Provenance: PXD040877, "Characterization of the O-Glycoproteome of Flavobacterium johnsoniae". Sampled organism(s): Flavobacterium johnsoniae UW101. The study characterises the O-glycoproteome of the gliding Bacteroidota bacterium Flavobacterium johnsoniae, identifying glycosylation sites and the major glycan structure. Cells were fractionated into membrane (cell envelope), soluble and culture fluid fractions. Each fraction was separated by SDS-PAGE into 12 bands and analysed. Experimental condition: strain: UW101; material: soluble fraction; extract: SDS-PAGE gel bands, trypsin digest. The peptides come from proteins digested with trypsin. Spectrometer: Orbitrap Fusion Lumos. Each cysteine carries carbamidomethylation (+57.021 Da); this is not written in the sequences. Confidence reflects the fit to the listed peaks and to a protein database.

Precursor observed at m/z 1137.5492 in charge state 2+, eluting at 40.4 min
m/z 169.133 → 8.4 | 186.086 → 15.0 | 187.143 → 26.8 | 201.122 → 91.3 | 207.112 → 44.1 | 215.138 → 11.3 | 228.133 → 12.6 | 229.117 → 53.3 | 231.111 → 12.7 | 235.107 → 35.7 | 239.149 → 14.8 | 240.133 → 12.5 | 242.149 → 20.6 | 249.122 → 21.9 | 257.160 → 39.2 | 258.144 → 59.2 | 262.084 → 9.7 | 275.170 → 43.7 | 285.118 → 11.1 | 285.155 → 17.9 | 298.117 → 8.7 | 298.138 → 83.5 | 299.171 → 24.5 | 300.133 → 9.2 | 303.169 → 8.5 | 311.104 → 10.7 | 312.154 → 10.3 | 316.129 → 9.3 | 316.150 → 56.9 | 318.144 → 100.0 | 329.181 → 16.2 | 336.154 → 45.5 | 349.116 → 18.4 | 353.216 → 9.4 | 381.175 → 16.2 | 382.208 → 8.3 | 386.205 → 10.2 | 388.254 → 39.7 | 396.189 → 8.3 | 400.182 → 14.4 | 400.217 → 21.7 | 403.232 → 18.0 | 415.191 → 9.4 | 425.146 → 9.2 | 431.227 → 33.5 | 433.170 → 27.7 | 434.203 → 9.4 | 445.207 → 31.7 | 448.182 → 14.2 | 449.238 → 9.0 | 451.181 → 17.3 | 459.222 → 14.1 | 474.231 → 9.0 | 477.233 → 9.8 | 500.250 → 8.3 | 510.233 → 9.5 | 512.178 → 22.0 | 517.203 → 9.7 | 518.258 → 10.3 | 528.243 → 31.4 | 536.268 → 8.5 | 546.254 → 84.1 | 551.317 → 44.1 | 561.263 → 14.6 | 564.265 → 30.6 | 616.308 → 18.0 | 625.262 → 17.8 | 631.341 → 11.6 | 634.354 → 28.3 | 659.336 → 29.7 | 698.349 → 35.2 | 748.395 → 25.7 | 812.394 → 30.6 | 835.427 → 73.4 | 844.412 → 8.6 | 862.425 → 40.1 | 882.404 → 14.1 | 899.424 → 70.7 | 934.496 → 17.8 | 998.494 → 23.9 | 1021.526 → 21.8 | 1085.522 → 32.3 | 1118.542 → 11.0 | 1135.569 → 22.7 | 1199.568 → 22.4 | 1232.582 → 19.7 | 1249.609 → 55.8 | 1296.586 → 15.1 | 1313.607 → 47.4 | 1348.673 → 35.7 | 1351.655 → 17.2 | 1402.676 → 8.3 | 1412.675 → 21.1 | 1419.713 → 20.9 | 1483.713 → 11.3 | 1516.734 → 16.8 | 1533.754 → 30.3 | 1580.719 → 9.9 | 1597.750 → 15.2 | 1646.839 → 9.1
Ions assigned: 275.170: y2+ +QK, 388.254: y3+ +I, 551.317: y4+ +Y, 698.349: y5+ +M[+15.9949], 812.394: y6+ +N, 899.424: y7+ +S, 998.494: y8+ +V, 1085.522: y9+ +S, 1199.568: y10+ +N, 1313.607: y11+ +N, 1412.675: y12+ +V, 1483.713: y13+ +A, 1597.750: y14+ +N, 229.117: b2+ +DI, 316.150: b3+ +S, 564.265: b5+ +FT, 862.425: b8+ +INA, 257.160: y2-H2O+, 258.144: y2-NH3+, 634.354: y5-CH4SO+, 748.395: y6-CH4SO+, 835.427: y7-CH4SO+, 882.404: y7-NH3+, 934.496: y8-CH4SO+, 1021.526: y9-CH4SO+, 1135.569: y10-CH4SO+, 1249.609: y11-CH4SO+, 1296.586: y11-NH3+, 1348.673: y12-CH4SO+, 1419.713: y13-CH4SO+, 1533.754: y14-CH4SO+, 1580.719: y14-NH3+, 1646.839: y15-CH4SO+, 298.138: b3-H2O+, 445.207: b4-H2O+, 546.254: b5-H2O+, 659.336: b6-H2O+, 844.412: b8-H2O+, 201.122: a2+, 536.268: a5+, 186.086: internal NA, 187.143: internal TI-CO, 207.112: internal SF-CO, 215.138: internal TI, 228.133: internal IN, 231.111: internal FT-H2O, 235.107: internal SF, 242.149: internal IQ, 249.122: internal FT, 262.084: internal NM[+15.9949], 285.155: internal NAV, 299.171: internal INA, 311.104: internal M[+15.9949]Y, 318.144: internal SFT-H2O, 329.181: internal TIN, 336.154: internal SFT, 349.116: internal SNM[+15.9949], 400.217: internal TINA, 415.191: internal VNNS, 425.146: internal NM[+15.9949]Y, 448.182: internal VSNM[+15.9949], 449.238: internal ISFT, 512.178: internal SNM[+15.9949]Y
Suggested sequence: DISFTINAVNNSVSNM[+15.9949]YIQK (prob. 0.99)
PTMs: oxidation on M16
Formula: C98H156N26O34S
Theoretical neutral mass: 2273.0998 Da
Error: -7.0 ppm
Bonds covered: 16 of 19
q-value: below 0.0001
Measured neutral mass: 2273.084 Da
Residues whose order the peaks leave open: D1-I2, F4-T5, Q19-K20